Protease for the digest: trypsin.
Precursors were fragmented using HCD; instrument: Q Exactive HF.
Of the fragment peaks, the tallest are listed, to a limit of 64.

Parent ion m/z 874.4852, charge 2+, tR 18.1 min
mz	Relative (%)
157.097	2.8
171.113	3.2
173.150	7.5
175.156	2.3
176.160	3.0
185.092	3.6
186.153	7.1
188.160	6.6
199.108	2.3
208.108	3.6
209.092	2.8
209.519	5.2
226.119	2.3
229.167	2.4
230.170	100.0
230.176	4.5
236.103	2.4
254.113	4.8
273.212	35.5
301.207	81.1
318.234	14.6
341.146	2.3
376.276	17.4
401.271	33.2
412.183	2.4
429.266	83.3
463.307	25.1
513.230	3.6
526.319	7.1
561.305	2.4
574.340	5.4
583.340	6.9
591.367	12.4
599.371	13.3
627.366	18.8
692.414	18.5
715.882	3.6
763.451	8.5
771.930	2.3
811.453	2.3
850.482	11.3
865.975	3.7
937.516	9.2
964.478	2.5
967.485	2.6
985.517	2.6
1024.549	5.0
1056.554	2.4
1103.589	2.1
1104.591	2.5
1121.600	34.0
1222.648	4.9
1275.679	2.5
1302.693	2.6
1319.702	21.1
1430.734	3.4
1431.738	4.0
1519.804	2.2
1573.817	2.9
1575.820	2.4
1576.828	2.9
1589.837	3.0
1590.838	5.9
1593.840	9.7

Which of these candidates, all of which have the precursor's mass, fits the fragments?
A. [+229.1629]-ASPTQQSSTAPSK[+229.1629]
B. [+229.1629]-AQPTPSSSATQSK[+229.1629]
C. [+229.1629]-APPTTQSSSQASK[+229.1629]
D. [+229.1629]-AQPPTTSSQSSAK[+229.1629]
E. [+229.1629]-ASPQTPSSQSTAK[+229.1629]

Select B ([+229.1629]-AQPTPSSSATQSK[+229.1629]). Counting the matched b and y ions gives 3 for A, 19 for B, 3 for C, 7 for D and 7 for E.

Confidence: 99%
Identified fragments: {"intact tag": 230.170, "b2": 429.266, "b1": 301.207, "a1": 273.212, "y9": 1121.600, "a2": 401.271, "y2": 463.307, "y11": 1319.702, "b4": 627.366, "y4": 692.414, "y1": 376.276, "a4": 599.371, "y3": 591.367, "y6": 850.482, "y7": 937.516, "y5": 763.451, "b3": 526.319, "y3-NH3": 574.340, "y8": 1024.549, "y10": 1222.648, "y12-NH3 isotope": 1431.738, "precursor-NH3++": 865.975, "int(PS)": 185.092, "y12-NH3": 1430.734, "int(PT-CO)": 171.113, "int(PS-CO)": 157.097, "b8": 985.517, "y9-H2O isotope": 1104.591, "b9": 1056.554, "y9++": 561.305, "int(QP)": 226.119, "int(PT)": 199.108, "b6": 811.453, "y9-H2O": 1103.589}